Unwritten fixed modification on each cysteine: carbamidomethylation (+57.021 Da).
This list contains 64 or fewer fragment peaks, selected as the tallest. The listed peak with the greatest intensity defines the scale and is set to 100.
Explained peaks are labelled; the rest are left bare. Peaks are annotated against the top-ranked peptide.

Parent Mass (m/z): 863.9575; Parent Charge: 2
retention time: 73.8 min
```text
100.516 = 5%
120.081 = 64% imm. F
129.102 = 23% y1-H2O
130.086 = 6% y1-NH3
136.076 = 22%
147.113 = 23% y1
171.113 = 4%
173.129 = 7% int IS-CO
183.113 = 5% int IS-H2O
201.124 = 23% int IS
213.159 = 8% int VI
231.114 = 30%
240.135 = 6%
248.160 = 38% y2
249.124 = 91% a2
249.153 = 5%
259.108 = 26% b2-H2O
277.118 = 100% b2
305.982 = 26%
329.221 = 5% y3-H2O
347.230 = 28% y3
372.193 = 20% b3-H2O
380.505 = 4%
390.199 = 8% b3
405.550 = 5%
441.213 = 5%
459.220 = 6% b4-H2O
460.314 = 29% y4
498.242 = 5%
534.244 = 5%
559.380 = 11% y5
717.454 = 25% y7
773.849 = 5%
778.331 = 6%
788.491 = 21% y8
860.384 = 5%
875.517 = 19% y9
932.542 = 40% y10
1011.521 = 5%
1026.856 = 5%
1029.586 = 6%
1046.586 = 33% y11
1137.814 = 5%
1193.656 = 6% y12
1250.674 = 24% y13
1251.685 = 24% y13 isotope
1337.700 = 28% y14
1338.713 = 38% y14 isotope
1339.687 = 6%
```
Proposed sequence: EFISGFNGSAGTVIVTK, probability 99%
Mods: none
Elemental formula: C78H123N19O25
Calculated mass: 1725.8938 Da
Mass error: +3.9 ppm
Cleavages seen: 14 of 16
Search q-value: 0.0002
Protein match: Peptidase, M24 family (CD630_22610, Q185D0)
Residues: 43-59
Species: Clostridioides difficile

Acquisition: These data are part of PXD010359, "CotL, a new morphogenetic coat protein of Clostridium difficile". The sample was sourced from Clostridioides difficile 630. Recorded for this sample: strain: 630; material: spores; extract: total spore proteins, urea 8 M. Cleaved with trypsin. Acquired on Q Exactive HF with HCD.